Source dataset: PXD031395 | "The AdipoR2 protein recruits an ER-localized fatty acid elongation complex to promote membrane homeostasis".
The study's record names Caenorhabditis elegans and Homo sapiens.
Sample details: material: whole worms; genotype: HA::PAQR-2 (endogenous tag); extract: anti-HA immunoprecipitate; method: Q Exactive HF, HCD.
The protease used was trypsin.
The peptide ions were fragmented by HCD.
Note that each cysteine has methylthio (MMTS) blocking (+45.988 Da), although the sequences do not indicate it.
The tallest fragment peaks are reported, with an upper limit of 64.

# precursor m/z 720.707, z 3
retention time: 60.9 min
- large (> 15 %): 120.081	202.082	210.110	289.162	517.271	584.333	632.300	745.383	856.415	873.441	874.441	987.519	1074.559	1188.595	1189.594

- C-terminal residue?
  Arginine, R.

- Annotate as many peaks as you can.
  289.16 = y(2) +NR | 517.27 = y(4) +LD | 632.30 = y(5) +D | 745.38 = y(6) +I | 873.44 = y(7) +Q | 874.44 = b(8) | 987.52 = b(9) +L | 1074.56 = b(10) +S | 1188.60 = b(11) +N | 202.08 = int(SN) | 1189.59 = b(11) iso1

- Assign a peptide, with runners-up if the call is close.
  RPYTEGLGLSNVQIDLDNR 99%

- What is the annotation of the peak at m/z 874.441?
  That peak, m/z 874.441, is b(8): the first 8 residues (RPYTEGLG), charge 1+.

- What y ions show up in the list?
  y2, y4, y5, y6 and y7.